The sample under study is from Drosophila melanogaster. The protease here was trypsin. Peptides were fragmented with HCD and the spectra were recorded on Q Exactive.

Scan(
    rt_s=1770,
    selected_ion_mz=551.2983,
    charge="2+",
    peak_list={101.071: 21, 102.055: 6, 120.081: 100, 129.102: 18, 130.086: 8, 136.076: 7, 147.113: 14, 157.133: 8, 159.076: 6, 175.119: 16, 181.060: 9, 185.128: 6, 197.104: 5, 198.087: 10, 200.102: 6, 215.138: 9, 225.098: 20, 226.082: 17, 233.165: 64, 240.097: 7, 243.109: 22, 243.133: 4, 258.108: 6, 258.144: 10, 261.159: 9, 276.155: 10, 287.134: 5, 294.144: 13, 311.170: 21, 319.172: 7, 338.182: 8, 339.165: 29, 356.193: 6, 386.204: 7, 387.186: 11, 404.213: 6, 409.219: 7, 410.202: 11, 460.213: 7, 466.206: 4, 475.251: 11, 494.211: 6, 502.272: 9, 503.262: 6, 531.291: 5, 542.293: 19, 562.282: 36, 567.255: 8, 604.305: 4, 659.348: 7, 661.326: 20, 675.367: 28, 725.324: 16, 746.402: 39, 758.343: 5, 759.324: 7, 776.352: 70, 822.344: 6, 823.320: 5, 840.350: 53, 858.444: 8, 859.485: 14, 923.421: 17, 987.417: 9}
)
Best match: QNIALSAQEK
Reliability: high, 99%
PTMs: none
Molecular formula: C46H80N14O17
Calculated mass: 1100.5826 Da
Error: -0.5 ppm
Intensity explained: 39%
Backbone bonds with an ion: 8 of 9
From protein: Uncharacterized protein DmX (Rbcn-3A, Q24593)
Residues: 2178-2187
Organism: Drosophila melanogaster
Precursor neutral mass: 1100.582 Da
Residues the ladder does not order: Q1-N2
Peak labels:
* 746.402 = y7
* 562.282 = y5
* 339.165 = b3-17
* 675.367 = y6
* 243.109 = b2
* 101.071 = a1
* 225.098 = b2-18
* 542.293 = precursor-18^2
* 129.102 = y1-18
* 226.082 = b2-17
* 147.113 = y1
* 859.485 = y8
* 387.186 = y3-17
* 410.202 = b4-17
* 475.251 = y4
* 276.155 = y2
* 258.144 = y2-18
* 130.086 = y1-17
* 386.204 = y3-18
* 409.219 = b4-18
* 356.193 = b3
* 404.213 = y3
* 102.055 = E immonium
* 287.134 = internal SAQ